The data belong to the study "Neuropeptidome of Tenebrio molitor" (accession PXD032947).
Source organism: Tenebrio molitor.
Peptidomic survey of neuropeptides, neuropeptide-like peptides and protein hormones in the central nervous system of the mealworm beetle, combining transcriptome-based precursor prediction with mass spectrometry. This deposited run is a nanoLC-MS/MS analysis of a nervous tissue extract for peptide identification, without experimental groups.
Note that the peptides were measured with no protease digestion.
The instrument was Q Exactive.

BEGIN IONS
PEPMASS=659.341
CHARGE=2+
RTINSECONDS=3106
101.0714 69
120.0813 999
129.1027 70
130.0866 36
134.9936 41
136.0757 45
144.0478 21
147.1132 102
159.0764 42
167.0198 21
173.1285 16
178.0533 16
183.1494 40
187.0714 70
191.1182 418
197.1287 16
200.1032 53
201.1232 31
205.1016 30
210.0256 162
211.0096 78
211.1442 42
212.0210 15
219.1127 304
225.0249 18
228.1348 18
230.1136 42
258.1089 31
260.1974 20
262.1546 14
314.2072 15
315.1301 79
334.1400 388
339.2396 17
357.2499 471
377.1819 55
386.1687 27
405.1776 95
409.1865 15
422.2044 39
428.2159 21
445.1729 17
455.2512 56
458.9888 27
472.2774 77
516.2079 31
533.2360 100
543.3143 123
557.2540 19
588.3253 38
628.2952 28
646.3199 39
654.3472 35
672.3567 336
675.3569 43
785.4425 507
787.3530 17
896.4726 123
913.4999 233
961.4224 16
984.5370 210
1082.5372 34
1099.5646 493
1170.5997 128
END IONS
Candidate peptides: {"FADAQIEADPLK": "very high, 99%"}
Modifications: none
Theoretical neutral mass: 1316.6612 Da
Matched intensity: 88%
Bond coverage: 11 of 11
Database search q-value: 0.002
Neutral mass: 1316.667 Da
Marked peaks:
147.11	y1
260.20	y2
357.25	y3
472.28	y4
543.31	y5
672.36	y6
785.44	y7
913.50	y8
984.54	y9
1099.56	y10
1170.60	y11
219.11	b2
334.14	b3
405.18	b4
533.24	b5
646.32	b6
961.42	b9
129.10	y1-H2O
130.09	y1-NH3
339.24	y3-H2O
455.25	y4-NH3
654.35	y6-H2O
896.47	y8-NH3
1082.54	y10-NH3
516.21	b5-NH3
191.12	a2
377.18	a4
159.08	internal AD-CO
183.15	internal PL-CO
187.07	internal AD
200.10	internal AQ
211.14	internal PL
258.11	internal ADA
315.13	internal DAQ
386.17	internal ADAQ
428.22	internal DAQI
101.07	imm Q
120.08	imm F